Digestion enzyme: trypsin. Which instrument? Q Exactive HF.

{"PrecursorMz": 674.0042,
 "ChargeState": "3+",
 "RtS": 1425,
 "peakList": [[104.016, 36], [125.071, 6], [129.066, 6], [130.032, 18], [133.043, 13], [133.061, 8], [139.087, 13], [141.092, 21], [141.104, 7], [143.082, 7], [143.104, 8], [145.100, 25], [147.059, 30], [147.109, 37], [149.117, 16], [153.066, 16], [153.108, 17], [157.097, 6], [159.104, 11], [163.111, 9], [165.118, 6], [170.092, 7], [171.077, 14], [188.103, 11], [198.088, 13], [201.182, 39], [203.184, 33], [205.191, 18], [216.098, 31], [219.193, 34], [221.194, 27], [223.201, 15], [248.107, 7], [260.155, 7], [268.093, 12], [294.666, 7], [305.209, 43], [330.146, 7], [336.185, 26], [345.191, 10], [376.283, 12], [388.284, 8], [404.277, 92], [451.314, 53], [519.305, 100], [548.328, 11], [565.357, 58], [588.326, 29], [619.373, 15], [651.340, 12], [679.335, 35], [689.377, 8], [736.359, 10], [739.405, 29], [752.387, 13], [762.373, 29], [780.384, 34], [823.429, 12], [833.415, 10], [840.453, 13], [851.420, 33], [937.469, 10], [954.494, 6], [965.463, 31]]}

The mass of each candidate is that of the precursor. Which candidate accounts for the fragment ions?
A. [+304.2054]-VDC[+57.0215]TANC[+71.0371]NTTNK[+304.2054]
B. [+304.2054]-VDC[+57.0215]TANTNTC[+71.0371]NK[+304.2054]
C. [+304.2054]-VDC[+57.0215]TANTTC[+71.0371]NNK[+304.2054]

[+304.2054]-VDC[+57.0215]TANTNTC[+71.0371]NK[+304.2054], listed as B. Looking at matched b and y ions, we get 8 for A, 11 for B and 9 for C.

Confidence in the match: 90%
Peaks accounted for: 519.305 is b2, 404.277 is b1, 565.357 is y2, 451.314 is y1, 305.209 is tag ion, 679.335 is b3, 780.384 is b4, 851.420 is b5, 216.098 is int(NT), 965.463 is b6, 739.405 is y3, 762.373 is b4-H2O, 198.088 is int(NT-H2O), 752.387 is a4, 133.043 is immonium C(cam), 840.453 is y4, 376.283 is a1, 823.429 is y4-NH3, 651.340 is a3, 188.103 is int(NT-CO), 548.328 is y2-NH3, 833.415 is b5-H2O, 937.469 is y5-NH3, 954.494 is y5